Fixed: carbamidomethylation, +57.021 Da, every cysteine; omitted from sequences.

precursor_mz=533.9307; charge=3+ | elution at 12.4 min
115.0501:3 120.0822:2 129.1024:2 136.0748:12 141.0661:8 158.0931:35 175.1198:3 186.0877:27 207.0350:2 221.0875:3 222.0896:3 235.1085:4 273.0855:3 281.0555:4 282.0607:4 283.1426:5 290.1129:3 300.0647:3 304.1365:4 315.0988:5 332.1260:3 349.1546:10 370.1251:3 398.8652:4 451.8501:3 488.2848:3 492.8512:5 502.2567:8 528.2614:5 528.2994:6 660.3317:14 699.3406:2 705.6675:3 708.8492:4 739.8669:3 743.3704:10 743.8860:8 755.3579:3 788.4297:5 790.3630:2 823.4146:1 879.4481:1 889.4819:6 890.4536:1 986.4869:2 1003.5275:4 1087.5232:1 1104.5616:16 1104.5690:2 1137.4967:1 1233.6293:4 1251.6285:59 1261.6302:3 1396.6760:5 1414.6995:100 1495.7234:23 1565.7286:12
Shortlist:
- NAYFTNTKGDEIAR 99%
Modified residues: none
Bond coverage: 10 of 13
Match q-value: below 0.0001
Observed mass: 1598.770 Da
Order not fixed by the main ion series: G9-D10, E11-A13
Peak identities: 175.12 y1 +R; 488.28 y4 +EIA; 660.33 y6 +GD; 788.43 y7 +K; 889.48 y8 +T; 1003.53 y9 +N; 502.26 y9^2; 1104.56 y10 +T; 1251.63 y11 +F; 1414.70 y12 +Y; 743.37 y13^2 +A; 186.09 b2 +NA; 349.15 b3 +Y; 986.49 y9-NH3; 1087.52 y10-NH3; 1233.63 y11-H2O; 1396.68 y12-H2O; 699.34 y12-NH3^2; 332.13 b3-NH3; 158.09 a2; 528.26 precursor-NH3^3; 235.11 int(AY); 120.08 imm F; 136.07 imm Y

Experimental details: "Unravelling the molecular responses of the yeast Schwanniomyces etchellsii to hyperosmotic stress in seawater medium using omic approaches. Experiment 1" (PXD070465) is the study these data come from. For digestion, trypsin was used. Spectra were acquired on TripleTOF 6600+.